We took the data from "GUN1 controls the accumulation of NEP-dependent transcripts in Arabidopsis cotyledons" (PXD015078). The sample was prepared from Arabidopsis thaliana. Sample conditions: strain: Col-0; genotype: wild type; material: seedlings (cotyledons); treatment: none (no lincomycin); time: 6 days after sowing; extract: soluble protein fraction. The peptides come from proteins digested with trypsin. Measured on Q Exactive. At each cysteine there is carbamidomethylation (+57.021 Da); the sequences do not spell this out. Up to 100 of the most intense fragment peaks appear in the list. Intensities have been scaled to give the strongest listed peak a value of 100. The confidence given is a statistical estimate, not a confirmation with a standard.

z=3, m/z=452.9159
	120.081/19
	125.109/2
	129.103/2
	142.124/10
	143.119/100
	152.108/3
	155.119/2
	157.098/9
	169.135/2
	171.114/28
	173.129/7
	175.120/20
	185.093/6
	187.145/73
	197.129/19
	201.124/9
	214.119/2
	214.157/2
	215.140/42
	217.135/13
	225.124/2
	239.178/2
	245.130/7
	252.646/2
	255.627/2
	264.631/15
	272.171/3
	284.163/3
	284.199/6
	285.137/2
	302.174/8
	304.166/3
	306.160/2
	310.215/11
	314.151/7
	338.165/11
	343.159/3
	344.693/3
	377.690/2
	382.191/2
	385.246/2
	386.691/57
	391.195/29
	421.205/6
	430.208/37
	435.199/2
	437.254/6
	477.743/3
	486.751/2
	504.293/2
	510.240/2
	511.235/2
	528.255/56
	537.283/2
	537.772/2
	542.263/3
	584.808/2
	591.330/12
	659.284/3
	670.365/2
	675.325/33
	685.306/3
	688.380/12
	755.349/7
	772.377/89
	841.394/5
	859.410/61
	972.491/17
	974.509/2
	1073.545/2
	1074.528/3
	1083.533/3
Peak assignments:
| m/z | ion |
|---|---|
| 175.120 | y_1 |
| 304.166 | y_2 |
| 391.195 | y_3 |
| 528.255 | y_4 |
| 264.631 | y_4(2+) |
| 675.325 | y_5 |
| 338.165 | y_5(2+) |
| 772.377 | y_6 |
| 386.691 | y_6(2+) |
| 859.410 | y_7 |
| 430.208 | y_7(2+) |
| 972.491 | y_8 |
| 486.751 | y_8(2+) |
| 1073.545 | y_9 |
| 171.114 | b_2 |
| 284.199 | b_3 |
| 385.246 | b_4 |
| 510.240 | y_4-H2O |
| 255.627 | y_4-H2O(2+) |
| 755.349 | y_6-NH3 |
| 377.690 | y_6-H2O(2+) |
| 841.394 | y_7-H2O |
| 421.205 | y_7-H2O(2+) |
| 477.743 | y_8-H2O(2+) |
| 584.808 | y_10-H2O(2+) |
| 143.119 | a_2 |
| 157.098 | internal-SP-CO |
| 173.129 | internal-LS-CO |
| 185.093 | internal-SP |
| 187.145 | internal-LT-CO |
| 197.129 | internal-LT-H2O |
| 201.124 | internal-LS |
| 215.140 | internal-LT |
| 217.135 | internal-PF-CO |
| 245.130 | internal-PF |
| 284.163 | internal-TLS-H2O |
| 285.137 | internal-FH |
| 302.174 | internal-TLS |
| 382.191 | internal-PFH |
| 120.081 | F immonium |
Potential peptides: {"GLLTLSPFHSER": "99%"}
Modified residues: none
Monoisotopic mass: 1355.7197 Da
Precursor mass error: +4.5 ppm
Matched intensity: 87%
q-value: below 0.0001
From protein: 26S proteasome non-ATPase regulatory subunit 2 homolog A (RPN1A, Q9SIV2)
Location: 756-767
Species: Arabidopsis thaliana
Order not shown by the fragments: G1-L2